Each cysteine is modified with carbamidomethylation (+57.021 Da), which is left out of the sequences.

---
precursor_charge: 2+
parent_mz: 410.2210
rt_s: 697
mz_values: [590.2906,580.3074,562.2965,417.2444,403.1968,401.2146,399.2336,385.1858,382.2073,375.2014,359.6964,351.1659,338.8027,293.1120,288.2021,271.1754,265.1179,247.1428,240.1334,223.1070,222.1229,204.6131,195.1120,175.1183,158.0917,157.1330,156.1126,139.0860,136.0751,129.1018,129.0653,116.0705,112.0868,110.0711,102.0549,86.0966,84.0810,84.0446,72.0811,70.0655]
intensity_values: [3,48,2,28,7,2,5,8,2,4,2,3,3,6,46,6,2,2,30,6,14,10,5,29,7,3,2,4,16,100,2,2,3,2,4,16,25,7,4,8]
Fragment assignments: 175.1183: y1, 288.2021: y2, 580.3074: y4, 240.1334: b3, 158.0917: y1-NH3, 271.1754: y2-NH3, 562.2965: y4-H2O, 222.1229: b3-H2O, 351.1659: b4-H2O, 401.2146: parent-H2O^2, 265.1179: internal EY-CO, 293.1120: internal EY, 70.0655: imm P, 84.0446: imm E-H2O, 86.0966: imm L/I, 102.0549: imm E, 112.0868: imm R-NH3, 136.0751: imm Y
Potential peptides:
* APAEYIR (confidence 0.45)
* APAYEIR (confidence 0.15)
* anything else (confidence 0.40)
Observed mass: 818.427 Da

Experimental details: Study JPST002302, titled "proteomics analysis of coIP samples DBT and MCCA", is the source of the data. organism=Mus musculus. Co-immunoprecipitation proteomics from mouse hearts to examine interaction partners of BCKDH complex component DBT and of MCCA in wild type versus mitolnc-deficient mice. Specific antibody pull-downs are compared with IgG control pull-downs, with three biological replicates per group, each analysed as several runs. Conditions of this sample: genotype: wild type; treatment: IgG control pull-down. Protease: trypsin. The spectra come from Q Exactive, and fragmentation was by HCD.